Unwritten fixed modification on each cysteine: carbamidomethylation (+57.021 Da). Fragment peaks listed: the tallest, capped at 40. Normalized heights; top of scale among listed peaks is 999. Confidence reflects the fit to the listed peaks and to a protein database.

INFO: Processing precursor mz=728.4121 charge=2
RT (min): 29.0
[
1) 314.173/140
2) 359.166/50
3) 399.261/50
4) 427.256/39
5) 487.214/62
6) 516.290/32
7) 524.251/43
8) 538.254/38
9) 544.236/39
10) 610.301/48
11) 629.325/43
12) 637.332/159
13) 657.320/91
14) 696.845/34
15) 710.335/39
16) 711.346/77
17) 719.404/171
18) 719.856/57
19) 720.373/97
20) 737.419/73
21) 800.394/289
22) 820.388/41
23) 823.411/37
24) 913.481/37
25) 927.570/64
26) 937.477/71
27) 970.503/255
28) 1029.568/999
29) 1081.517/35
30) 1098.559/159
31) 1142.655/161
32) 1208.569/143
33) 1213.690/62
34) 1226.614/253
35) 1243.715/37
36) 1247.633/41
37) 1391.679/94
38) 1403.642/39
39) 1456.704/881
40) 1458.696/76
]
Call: LEALPNVGTVSVTR
How sure: fairly confident, 90%
Modifications: none; Formula: C63H110N18O21; Calculated monoisotopic mass: 1454.8093 Da; Precursor mass error: +0.2 ppm; Share of listed intensity explained: 33%; Cleavages seen: 4 of 13; Neutral mass: 1454.810 Da; Stretches of unproven order: L1-E2, P5-V7, G8-R14
Assignments:
b3 314.17
a4 399.26
b4 427.26
y7 719.40
b7 737.42
y10 1029.57
y11 1142.66
y12 1213.69

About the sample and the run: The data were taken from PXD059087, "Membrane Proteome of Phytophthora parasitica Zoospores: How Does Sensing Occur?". The sample analysed here came from Phytophthora nicotianae. Sample conditions: material: zoospore cell body membrane fraction; time: zoospore stage; medium: V8 liquid medium, then 2% water agar for 7 days, zoospores released in water; extract: membrane-enriched (Mem-PER), SDS-PAGE gel band in-gel tryptic digest. The enzyme used for digestion was trypsin. Measurements were performed with timsTOF Pro as the instrument.